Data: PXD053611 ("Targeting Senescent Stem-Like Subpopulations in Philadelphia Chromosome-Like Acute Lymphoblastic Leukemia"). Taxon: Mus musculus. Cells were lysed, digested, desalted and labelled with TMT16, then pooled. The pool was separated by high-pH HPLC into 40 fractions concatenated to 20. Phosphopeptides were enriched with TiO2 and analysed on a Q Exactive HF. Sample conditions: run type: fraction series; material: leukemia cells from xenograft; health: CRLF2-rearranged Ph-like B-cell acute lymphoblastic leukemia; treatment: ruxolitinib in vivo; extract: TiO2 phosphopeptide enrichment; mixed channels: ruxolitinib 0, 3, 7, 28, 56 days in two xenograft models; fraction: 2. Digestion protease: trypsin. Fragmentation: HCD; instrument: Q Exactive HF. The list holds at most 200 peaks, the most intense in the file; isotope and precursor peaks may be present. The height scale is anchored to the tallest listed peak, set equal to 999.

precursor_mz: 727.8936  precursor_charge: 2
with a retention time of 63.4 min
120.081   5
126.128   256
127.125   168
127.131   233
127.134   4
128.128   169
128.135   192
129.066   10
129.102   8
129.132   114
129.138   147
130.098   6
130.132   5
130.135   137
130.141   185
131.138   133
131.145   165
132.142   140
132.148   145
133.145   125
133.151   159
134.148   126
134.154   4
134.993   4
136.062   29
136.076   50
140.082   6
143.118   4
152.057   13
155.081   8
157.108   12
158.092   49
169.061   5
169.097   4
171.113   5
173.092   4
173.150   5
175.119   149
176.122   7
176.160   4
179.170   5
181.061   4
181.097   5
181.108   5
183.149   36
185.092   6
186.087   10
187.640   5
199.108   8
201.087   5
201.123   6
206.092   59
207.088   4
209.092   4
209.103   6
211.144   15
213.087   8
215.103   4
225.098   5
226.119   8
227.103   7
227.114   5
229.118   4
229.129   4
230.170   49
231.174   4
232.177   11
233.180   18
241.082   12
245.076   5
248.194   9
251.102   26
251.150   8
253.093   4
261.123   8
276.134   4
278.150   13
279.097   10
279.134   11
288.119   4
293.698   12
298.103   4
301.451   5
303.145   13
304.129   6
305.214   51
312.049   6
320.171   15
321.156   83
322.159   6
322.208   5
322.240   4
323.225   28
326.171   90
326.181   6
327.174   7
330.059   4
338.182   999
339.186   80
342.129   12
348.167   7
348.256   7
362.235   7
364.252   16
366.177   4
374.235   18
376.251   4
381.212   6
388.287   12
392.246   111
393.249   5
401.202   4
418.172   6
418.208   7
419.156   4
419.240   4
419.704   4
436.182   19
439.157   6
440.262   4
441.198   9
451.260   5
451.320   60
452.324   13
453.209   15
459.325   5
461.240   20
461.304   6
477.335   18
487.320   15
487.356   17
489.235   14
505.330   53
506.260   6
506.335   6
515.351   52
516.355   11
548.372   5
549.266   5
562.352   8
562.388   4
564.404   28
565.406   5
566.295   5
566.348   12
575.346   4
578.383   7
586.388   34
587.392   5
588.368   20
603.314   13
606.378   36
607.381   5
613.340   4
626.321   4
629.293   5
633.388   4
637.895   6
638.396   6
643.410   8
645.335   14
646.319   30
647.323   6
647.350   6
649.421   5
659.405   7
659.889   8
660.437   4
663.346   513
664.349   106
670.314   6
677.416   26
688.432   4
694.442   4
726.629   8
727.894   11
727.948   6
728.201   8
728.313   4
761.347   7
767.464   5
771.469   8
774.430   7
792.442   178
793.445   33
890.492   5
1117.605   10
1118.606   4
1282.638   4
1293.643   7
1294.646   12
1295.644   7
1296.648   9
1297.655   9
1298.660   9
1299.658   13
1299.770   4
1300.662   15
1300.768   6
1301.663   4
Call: [TMTpro]-SITADPLDYR (99%)
Mods: a TMTpro tag on the N-terminus
Calculated monoisotopic mass: 1453.7737 Da
Precursor error: -0.8 ppm
Bond coverage: 9 of 9
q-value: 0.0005
Protein: Nuclear pore complex protein Nup98-Nup96 (Nup98, Q6PFD9)
Location: 1513-1522
Precursor neutral mass: 1453.773 Da
Order taken from the database: none
Fragment ions:
m/z 126.128: reporter ion
m/z 127.125: reporter ion
m/z 127.131: reporter ion
m/z 127.134: reporter ion
m/z 128.128: reporter ion
m/z 128.135: reporter ion
m/z 129.132: reporter ion
m/z 129.138: reporter ion
m/z 130.132: reporter ion
m/z 130.135: reporter ion
m/z 130.141: reporter ion
m/z 131.138: reporter ion
m/z 131.145: reporter ion
m/z 132.142: reporter ion
m/z 132.148: reporter ion
m/z 133.145: reporter ion
m/z 133.151: reporter ion
m/z 134.148: reporter ion
m/z 134.154: reporter ion
m/z 136.076: imm. Y
m/z 155.081: internal-TA-H2O
m/z 157.108: y1-H2O
m/z 158.092: y1-NH3
m/z 173.092: internal-TA
m/z 175.119: y1
m/z 176.122: y1 isotope
m/z 183.149: internal-PL-CO
m/z 185.092: internal-DP-CO
m/z 201.123: internal-LD-CO
m/z 211.144: internal-PL
m/z 213.087: internal-DP
m/z 229.118: internal-LD
m/z 251.102: internal-DY-CO
m/z 279.097: internal-DY
m/z 288.119: internal-TAD
m/z 305.214: intact tag
m/z 320.171: y2-H2O
m/z 321.156: y2-NH3
m/z 322.159: y2-NH3 isotope
m/z 326.171: internal-DPL
m/z 327.174: internal-DPL isotope
m/z 338.182: y2
m/z 339.186: y2 isotope
m/z 364.252: a1
m/z 392.246: b1
m/z 393.249: b1 isotope
m/z 401.202: internal-ITAD
m/z 436.182: y3-NH3
m/z 441.198: internal-DPLD
m/z 453.209: y3
m/z 477.335: a2
m/z 487.320: b2-H2O
m/z 489.235: internal-PLDY
m/z 505.330: b2
m/z 506.335: b2 isotope
m/z 549.266: y4-NH3
m/z 566.295: y4
m/z 578.383: a3
m/z 588.368: b3-H2O
m/z 606.378: b3
m/z 607.381: b3 isotope
m/z 645.335: y5-H2O
m/z 646.319: y5-NH3
m/z 647.323: y5-NH3 isotope
m/z 649.421: a4
m/z 659.405: b4-H2O
m/z 663.346: y5
m/z 664.349: y5 isotope
m/z 677.416: b4
m/z 727.894: precursor++
m/z 761.347: y6-NH3
m/z 774.430: b5-H2O
m/z 792.442: b5
m/z 793.445: b5 isotope
m/z 1117.605: b8
m/z 1118.606: b8 isotope